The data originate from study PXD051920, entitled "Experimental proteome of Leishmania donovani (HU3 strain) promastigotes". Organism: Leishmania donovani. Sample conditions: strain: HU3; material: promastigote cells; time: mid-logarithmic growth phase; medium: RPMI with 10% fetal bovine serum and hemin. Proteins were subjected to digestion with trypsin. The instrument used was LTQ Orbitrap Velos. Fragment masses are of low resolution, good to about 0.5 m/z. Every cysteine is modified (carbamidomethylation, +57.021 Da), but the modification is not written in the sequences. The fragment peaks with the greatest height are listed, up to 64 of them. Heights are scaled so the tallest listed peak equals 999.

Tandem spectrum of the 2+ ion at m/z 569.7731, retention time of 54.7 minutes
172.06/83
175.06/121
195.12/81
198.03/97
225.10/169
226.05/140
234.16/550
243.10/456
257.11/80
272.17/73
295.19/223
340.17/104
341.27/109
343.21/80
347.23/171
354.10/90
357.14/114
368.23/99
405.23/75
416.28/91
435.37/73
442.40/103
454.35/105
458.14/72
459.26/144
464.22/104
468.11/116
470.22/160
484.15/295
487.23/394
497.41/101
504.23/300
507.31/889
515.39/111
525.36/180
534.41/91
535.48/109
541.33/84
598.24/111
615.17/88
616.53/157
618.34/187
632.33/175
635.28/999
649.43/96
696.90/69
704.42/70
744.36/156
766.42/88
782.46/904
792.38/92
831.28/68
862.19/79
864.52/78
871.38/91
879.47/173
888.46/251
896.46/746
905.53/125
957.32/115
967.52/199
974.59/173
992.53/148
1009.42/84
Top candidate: GNANFQCLSK
Confidence: high
Chemical formula: C47H75N15O16S | Theoretical neutral mass: 1137.5237 Da | Precursor error: +7.0 ppm | Matched intensity: 61% | Bond coverage: 9 of 9 | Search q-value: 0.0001 | Order not shown by the fragments: none
Explained peaks: 172.06 b2 | 225.10 b3-H2O | 234.16 y2 | 243.10 b3 | 340.17 b4-NH3 | 347.23 y3 | 357.14 b4 | 487.23 b5-NH3 | 504.23 b5 | 507.31 y4 | 541.33 y9^2+ | 618.34 y5-NH3 | 632.33 b6 | 635.28 y5 | 782.46 y6 | 792.38 b7 | 879.47 y7-NH3 | 888.46 b8-NH3 | 896.46 y7 | 905.53 b8 | 967.52 y8 | 992.53 b9